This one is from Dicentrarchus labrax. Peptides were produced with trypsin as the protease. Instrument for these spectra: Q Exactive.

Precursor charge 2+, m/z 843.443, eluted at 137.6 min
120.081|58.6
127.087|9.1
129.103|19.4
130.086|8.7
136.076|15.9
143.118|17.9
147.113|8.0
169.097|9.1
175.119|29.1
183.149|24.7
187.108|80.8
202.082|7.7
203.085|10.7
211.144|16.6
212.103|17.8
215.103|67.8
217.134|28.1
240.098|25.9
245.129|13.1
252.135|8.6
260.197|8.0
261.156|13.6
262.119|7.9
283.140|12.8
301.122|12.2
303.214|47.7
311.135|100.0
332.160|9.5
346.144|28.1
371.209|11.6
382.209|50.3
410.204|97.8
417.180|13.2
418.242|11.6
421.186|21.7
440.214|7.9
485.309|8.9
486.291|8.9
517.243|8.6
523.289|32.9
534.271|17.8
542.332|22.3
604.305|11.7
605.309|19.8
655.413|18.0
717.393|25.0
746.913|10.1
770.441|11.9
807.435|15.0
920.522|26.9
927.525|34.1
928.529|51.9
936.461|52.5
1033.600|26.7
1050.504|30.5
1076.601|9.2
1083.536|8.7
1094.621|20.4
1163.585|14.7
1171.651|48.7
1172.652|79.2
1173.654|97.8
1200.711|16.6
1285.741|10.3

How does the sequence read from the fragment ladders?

Charge 2+ and m/z 843.443 put the neutral mass of the precursor at 1684.871 Da.

y ions: C-terminus first, starting mass water plus a proton (19.018):
y1 147.113: +128.095 = K
y2 261.156: +114.043 = N
y3 421.186: +160.030 = C(+57.02)
y4 534.271: +113.085 = L/I
y5 605.309: +71.038 = A
y 936.461: +331.152 = residues not identified by this step
y 1050.504: +114.043 = N
y 1163.585: +113.081 = L/I
From the final y ion to the whole peptide (MH+): 522.29 = residues not identified by this step

b ions in order from the N-terminus, measured from a proton (1.007):
b 240.098: +239.091 = residues not identified by this step
b 311.135: +71.037 = A
b 410.204: +99.069 = V
b 523.289: +113.085 = L/I

Reading, N- to C-terminus: [gap 239.091]AVLLN[gap 331.152]ALC[Carbamidomethyl]NK (unresolved stretches are given as masses). I and L are not distinguished.

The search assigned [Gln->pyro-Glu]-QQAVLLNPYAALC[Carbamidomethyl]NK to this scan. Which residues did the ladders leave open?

239.091: [Gln->pyro-Glu]-QQ, 239.091 by calculation
331.152: PYA, 331.153 by calculation
Whole peptide: calculated 1684.861 Da, measured 1684.871.

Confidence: 0.90
Labelled peaks:
147.113 y1
261.156 y2
421.186 y3
534.271 y4
605.309 y5
936.461 y8
1050.504 y9
1163.585 y10
240.098 b2
311.135 b3
410.204 b4
523.289 b5
129.103 y1-H2O
130.086 y1-NH3
517.243 y4-NH3
212.103 a2
283.140 a3
382.209 a4
332.160 int(PYA)
136.076 immonium Y